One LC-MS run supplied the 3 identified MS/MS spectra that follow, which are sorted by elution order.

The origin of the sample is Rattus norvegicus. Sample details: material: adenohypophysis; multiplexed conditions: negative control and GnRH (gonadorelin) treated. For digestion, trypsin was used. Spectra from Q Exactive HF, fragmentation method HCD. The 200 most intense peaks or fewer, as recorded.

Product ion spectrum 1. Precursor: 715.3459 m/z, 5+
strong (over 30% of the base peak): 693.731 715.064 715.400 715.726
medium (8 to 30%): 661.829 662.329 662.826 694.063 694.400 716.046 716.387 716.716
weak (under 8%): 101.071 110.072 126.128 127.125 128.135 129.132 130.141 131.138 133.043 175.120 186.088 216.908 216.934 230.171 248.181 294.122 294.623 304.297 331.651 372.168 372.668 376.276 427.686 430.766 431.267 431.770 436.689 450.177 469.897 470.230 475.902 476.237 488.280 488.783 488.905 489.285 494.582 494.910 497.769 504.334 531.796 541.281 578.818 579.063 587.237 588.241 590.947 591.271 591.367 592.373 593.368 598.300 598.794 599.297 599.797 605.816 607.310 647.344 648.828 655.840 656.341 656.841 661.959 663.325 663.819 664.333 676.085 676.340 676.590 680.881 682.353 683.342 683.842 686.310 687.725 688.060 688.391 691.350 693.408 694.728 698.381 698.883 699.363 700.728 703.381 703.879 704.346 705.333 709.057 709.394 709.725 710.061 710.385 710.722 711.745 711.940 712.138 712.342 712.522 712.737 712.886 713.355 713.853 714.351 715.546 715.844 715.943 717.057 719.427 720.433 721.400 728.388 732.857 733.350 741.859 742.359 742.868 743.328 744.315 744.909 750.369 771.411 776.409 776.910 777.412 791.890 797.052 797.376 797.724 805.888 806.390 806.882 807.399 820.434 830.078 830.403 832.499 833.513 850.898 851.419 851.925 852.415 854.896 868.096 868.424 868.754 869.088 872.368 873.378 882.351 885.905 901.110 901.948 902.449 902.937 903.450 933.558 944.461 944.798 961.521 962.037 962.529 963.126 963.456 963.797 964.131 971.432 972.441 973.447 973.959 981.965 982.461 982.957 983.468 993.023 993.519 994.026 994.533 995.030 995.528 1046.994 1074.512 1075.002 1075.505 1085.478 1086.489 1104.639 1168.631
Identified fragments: 175.120 y1 +R, 450.177 y3 +C[Carbamidomethyl]D, 587.237 y4 +H, 294.122 y4++, 686.310 y5 +V, 743.328 y6 +G, 372.168 y6++, 872.368 y7 +E, 436.689 y7++, 971.432 y8 +V, 1085.478 y9 +N, 771.411 y11++ +K[TMT6plex]V, 851.419 y12++ +C[Carbamidomethyl], 901.948 y13++ +T, 981.965 y14++ +C[Carbamidomethyl], 1074.512 y16++ +GQ, 497.769 b4++, 541.281 b5++ +S, 598.794 b6++ +D, 713.355 b8++ +QT, 741.859 b9++ +G, 805.888 b10++ +Q, 885.905 b11++ +C[Carbamidomethyl], 797.052 b14+++ +TC[Carbamidomethyl]K[TMT6plex], 830.078 b15+++ +V, 868.096 b16+++ +N, 901.110 b17+++ +V, 963.126 b19+++ +EG, 427.686 y7-H2O++, 973.447 y14-NH3++, 704.346 b8-H2O++, 732.857 b9-H2O++, 797.376 b10-NH3++, 711.745 prec-H2O^5, 711.940 prec-NH3^5, 101.071 Q immonium, 110.072 H immonium, 133.043 C(cam) immonium, 230.171 intact tag, 126.128 reporter ion, 127.125 reporter ion, 128.135 reporter ion, 129.132 reporter ion, 130.141 reporter ion, 131.138 reporter ion, 294.623 y4++ 13C, 372.668 y6++ 13C, 588.241 y4 13C, 599.297 b6++ 13C, 599.797 b6++ 13C2, 712.138 prec-NH3^5 13C, 712.342 prec-NH3^5 13C2, 713.853 b8++ 13C, 714.351 b8++ 13C2, 742.359 b9++ 13C, 806.390 b10++ 13C, 851.925 y12++ 13C, 868.424 b16+++ 13C, 868.754 b16+++ 13C2, 869.088 b16+++ 13C3, 873.378 y7 13C, 902.449 y13++ 13C, 963.456 b19+++ 13C, 963.797 b19+++ 13C2, 964.131 b19+++ 13C3, 972.441 y8 13C, 982.461 y14++ 13C, 982.957 y14++ 13C2, 1086.489 y9 13C
Proposed sequence: [TMT6plex]-K[TMT6plex]C[Carbamidomethyl]SC[Carbamidomethyl]SDQTGQC[Carbamidomethyl]TC[Carbamidomethyl]K[TMT6plex]VNVEGVHC[Carbamidomethyl]DR
Conf.: 99%

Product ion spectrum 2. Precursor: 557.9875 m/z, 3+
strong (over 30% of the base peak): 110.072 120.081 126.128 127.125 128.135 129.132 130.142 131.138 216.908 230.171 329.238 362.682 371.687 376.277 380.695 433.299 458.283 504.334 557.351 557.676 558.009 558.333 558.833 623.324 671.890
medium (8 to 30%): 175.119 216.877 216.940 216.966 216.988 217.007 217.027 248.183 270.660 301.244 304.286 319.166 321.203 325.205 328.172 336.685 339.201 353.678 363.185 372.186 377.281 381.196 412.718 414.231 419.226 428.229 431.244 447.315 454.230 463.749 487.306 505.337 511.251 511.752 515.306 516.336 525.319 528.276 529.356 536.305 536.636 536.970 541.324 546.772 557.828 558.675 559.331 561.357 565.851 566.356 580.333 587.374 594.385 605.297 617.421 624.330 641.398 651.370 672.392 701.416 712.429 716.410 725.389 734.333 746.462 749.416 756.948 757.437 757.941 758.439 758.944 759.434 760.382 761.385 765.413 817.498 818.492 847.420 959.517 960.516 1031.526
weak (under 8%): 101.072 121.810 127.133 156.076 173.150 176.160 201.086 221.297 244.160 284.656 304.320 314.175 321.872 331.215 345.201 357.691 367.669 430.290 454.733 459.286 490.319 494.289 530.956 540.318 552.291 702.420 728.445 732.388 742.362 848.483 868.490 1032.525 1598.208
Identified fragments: 376.277 y1 +K[TMT6plex], 504.334 y2 +Q, 617.421 y3 +I, 746.462 y4 +E, 817.498 y5 +A, 431.244 b2 +[TMT6plex]-NS, 284.656 b3++ +H, 328.172 b4++ +S, 742.362 b5 +S, 371.687 b5++, 428.229 b6++ +I, 463.749 b7++ +A, 528.276 b8++ +E, 487.306 y2-NH3, 244.160 y2-NH3++, 728.445 y4-H2O, 319.166 b4-H2O++, 362.682 b5-H2O++, 419.226 b6-H2O++, 101.072 Q immonium, 110.072 H immonium, 230.171 intact tag, 126.128 reporter ion, 127.125 reporter ion, 127.133 reporter ion, 128.135 reporter ion, 129.132 reporter ion, 130.142 reporter ion, 131.138 reporter ion, 363.185 b5-H2O++ 13C, 372.186 b5++ 13C, 377.281 y1 13C, 505.337 y2 13C
Proposed sequence: [TMT6plex]-NSHSSIAEIQK[TMT6plex]
Conf.: 99%

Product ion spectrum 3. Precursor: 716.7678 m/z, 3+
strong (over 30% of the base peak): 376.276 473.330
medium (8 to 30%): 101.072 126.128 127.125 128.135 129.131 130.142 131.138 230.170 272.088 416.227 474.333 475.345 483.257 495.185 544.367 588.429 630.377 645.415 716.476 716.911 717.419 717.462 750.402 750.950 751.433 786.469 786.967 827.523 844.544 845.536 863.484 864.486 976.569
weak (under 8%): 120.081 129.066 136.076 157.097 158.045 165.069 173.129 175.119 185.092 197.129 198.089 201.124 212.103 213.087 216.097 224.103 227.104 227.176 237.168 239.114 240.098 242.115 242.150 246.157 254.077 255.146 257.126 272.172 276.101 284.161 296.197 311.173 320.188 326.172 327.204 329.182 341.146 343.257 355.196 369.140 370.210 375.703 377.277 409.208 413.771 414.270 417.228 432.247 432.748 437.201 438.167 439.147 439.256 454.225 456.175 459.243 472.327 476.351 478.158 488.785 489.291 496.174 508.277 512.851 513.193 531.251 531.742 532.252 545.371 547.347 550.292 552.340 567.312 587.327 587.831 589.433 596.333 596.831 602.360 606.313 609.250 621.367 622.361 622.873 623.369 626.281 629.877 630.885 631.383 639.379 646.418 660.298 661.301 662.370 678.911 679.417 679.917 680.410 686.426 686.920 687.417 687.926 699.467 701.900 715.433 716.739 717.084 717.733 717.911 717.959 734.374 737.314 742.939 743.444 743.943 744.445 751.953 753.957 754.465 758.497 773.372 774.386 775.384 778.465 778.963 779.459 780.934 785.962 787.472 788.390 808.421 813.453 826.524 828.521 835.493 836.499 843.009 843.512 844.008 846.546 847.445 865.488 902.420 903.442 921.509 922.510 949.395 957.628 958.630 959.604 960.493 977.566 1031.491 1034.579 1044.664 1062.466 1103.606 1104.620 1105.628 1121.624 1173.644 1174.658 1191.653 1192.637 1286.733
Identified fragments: 376.276 y1 +K[TMT6plex], 475.345 y2 +V, 588.429 y3 +L, 844.544 y5 +QQ, 957.628 y6 +I, 1044.664 y7 +S, 552.340 y12+++, 750.402 b4, 863.484 b5 +I, 976.569 b6 +I, 1104.620 b7 +Q, 1191.653 b8 +S, 699.467 y4-NH3, 827.523 y5-NH3, 1173.644 b8-H2O, 1286.733 b9-H2O, 835.493 a5, 311.173 internal-IQS-H2O, 329.182 internal-IQS, 370.210 internal-QQI, 101.072 Q immonium, 136.076 Y immonium, 230.170 intact tag, 126.128 reporter ion, 127.125 reporter ion, 128.135 reporter ion, 129.131 reporter ion, 130.142 reporter ion, 131.138 reporter ion, 377.277 y1 13C, 476.351 y2 13C, 589.433 y3 13C, 828.521 y5-NH3 13C, 836.499 a5 13C, 864.486 b5 13C, 865.488 b5 13C2, 977.566 b6 13C, 1105.628 b7 13C
Proposed sequence: [TMT6plex]-YTQQIIQSIQQLVK[TMT6plex]
Conf.: 99%